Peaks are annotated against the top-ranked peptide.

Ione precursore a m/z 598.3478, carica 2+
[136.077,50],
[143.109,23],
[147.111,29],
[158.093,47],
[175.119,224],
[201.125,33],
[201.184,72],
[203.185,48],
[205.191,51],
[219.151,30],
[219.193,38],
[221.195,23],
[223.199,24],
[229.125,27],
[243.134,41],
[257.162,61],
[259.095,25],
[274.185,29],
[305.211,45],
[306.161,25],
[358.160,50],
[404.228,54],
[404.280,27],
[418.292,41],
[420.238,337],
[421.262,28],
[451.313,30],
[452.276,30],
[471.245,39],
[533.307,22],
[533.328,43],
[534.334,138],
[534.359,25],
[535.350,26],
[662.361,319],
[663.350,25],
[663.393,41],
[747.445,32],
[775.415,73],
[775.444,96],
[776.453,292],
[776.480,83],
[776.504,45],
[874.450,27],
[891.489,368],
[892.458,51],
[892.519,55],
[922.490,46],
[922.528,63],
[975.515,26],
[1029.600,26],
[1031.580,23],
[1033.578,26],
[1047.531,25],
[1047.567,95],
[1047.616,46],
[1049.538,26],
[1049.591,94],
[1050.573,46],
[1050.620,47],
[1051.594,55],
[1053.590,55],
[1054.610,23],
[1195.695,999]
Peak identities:
175.119 y1
274.185 y2
421.262 y3
534.334 y4
663.393 y5
776.480 y6
420.238 b1
533.328 b2
662.361 b3
775.444 b4
922.528 b5
158.093 y1-NH3
257.162 y2-NH3
404.228 y3-NH3
1195.695 precursor
305.211 intact tag
What it could be: {"(itraq8)-DIELFVR": 0.99}
Chemical formula: C48[13C]7H90N13[15N]O15; Theoretical neutral mass: 1194.6915 Da; Mass error: -8.8 ppm; Matched intensity: 51%; Backbone bonds with an ion: 6 of 6; Source protein: SH3 domain-containing protein (EPS8L3, A0ABI7ZZY7); Taxon: Felis catus; Order taken from the database: none

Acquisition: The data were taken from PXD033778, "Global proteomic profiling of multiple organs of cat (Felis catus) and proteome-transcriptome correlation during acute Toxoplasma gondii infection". The biological material was derived from Felis catus. Sample conditions: time: 7 days post-infection. The peptides come from proteins digested with trypsin. The spectra were recorded on TripleTOF 5600.